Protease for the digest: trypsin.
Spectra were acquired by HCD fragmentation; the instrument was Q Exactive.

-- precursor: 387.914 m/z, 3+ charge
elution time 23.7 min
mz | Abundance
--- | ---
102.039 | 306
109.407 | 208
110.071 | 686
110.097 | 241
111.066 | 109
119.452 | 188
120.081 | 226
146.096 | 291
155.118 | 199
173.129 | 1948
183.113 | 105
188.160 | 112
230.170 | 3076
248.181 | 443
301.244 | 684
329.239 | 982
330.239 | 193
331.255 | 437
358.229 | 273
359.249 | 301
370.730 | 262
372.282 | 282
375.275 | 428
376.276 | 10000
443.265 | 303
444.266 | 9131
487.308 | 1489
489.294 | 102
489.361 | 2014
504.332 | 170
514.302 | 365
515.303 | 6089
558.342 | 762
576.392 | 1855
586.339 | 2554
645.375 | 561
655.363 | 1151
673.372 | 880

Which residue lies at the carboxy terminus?
K (lysine).

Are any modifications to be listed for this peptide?
Yes - a TMT 6/10/11-plex tag on the N-terminus and a TMT 6/10/11-plex tag on K7.

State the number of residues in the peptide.
It has 7 residues.

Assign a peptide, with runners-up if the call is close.
[+229.1629]-VDAASLK[+229.1629]
Confidence: 99%

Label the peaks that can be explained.
y_1 376.276, b_2 444.266, b_3 515.303, tag ion 230.170, b_4 586.339, y_2 489.361, y_3 576.392, a_3 487.308, b_5-H2O 655.363, b_1 329.239, b_5 673.372, a_4 558.342, a_1 301.244, a_5 645.375, y_1-NH3 359.249

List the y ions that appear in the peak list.
y1, y2 and y3.

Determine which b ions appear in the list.
b1, b2, b3, b4 and b5.

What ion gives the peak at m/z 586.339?
The signal at m/z 586.339 is annotated b_4: the first 4 residues (VDAA), charge 1+.